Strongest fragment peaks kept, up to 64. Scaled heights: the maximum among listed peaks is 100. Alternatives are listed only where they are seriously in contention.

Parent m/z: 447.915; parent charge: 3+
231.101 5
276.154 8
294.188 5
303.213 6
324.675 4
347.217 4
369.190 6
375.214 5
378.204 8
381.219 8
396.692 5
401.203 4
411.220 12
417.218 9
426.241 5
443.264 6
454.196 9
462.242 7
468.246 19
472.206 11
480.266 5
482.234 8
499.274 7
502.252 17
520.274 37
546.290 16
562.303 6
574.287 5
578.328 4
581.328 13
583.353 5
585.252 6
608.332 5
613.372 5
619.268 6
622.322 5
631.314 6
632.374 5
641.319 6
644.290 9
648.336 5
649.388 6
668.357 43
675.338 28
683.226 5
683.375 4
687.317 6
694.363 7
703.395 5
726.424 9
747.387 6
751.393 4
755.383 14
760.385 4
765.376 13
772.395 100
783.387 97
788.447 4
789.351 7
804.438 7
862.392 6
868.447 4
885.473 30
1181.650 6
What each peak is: 303.213 y2; 546.290 y4; 675.338 y5; 772.395 y6; 885.473 y7; 231.101 b2; 868.447 y7-17; 649.388 b6-18
Hits:
- TELILPEQDRK (prob. 99%)
Calculated mass: 1340.7300 Da; Share of listed intensity explained: 26%; Bond coverage: 6 of 10; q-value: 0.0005; Source protein: Protein AHNAK2 (AHNAK2, Q8IVF2); Location: 5770-5780; Taxon: Homo sapiens; Measured neutral mass: 1340.723 Da; Order taken from the database: T1-E2, Q8-D9, R10-K11
Probably co-isolated: IDSLSSFK (2+), giving 468.246 y4; 581.328 y5; 668.357 y6; 783.387 y7

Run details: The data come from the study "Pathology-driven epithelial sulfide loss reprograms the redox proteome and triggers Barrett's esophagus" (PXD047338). The sample was prepared from Homo sapiens. Recorded for this sample: material: esophageal biopsy. Protease for the digest: trypsin. MS/MS acquired on timsTOF Pro 2.